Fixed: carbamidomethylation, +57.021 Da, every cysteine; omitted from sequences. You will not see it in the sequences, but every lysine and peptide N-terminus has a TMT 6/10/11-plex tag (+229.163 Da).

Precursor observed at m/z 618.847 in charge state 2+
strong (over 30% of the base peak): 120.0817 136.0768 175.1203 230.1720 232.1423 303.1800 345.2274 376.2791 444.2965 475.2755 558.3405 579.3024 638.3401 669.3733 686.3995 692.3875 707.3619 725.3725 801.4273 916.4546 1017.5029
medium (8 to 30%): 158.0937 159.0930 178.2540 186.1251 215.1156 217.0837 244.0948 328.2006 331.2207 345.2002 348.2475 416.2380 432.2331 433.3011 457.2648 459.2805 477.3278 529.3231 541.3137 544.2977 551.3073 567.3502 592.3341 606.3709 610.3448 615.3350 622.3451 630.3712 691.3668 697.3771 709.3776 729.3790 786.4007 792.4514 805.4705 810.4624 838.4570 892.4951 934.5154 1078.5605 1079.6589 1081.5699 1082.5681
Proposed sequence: DSFLIEQR
Est. probability: 99%
Modifications: only the fixed ones; Molecular formula: C52[13C]4H90N13[15N]O17; Explained intensity: 23%; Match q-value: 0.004; Precursor neutral mass: 1235.679 Da
Fragment annotation: [(120.0817, "imm. F"), (158.0937, "y1-NH3"), (175.1203, "y1"), (230.1720, "tag ion"), (303.1800, "y2"), (345.2002, "b1"), (432.2331, "b2"), (551.3073, "a3"), (579.3024, "b3"), (692.3875, "b4"), (805.4705, "b5"), (892.4951, "y7"), (934.5154, "b6")]

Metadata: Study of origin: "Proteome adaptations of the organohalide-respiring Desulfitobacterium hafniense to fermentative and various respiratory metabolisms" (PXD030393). Species sampled: Desulfitobacterium hafniense DCB-2. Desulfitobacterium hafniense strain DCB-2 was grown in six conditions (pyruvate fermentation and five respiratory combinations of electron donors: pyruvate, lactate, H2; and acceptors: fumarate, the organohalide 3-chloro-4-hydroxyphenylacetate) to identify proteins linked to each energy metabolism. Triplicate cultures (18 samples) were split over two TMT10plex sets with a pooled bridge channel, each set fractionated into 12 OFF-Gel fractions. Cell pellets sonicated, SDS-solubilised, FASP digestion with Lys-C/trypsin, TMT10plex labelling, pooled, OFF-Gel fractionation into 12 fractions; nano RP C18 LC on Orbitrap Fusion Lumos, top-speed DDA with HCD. Proteins were digested with trypsin. How were the spectra acquired? On Orbitrap Fusion Lumos, using HCD.